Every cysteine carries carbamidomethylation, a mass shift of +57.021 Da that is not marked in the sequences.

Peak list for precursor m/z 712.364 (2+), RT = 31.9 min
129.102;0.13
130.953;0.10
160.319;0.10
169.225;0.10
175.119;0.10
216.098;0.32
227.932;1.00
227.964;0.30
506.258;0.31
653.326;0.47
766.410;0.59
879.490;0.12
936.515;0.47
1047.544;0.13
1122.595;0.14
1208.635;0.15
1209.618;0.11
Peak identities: {"129.102": "y1-H2O", "216.098": "b2", "506.258": "y5", "653.326": "y6", "766.410": "y7", "879.490": "y8", "936.515": "y9", "1047.544": "y10-NH3", "1208.635": "y12"}
Peptide matches:
#1 TNSGQGIIFSNGTK - 0.90
PTMs: none; Chemical formula: C60H98N18O22; Matched intensity: 58%; Bonds covered: 6 of 13; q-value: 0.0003; Protein match: unspecific monooxygenase (LOC101708592, G5B2T0); Protein positions: 106-119; Residues whose order the peaks leave open: T1-N2, S3-Q5, S10-K14

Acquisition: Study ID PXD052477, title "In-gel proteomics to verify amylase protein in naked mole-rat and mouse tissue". Species in the dataset: Mus musculus and Heterocephalus glaber. Recorded for this sample: extract: in-gel tryptic digest. Proteolytic enzyme: trypsin. Mass spectrometer: Orbitrap Exploris 480. Fragmentation method: HCD.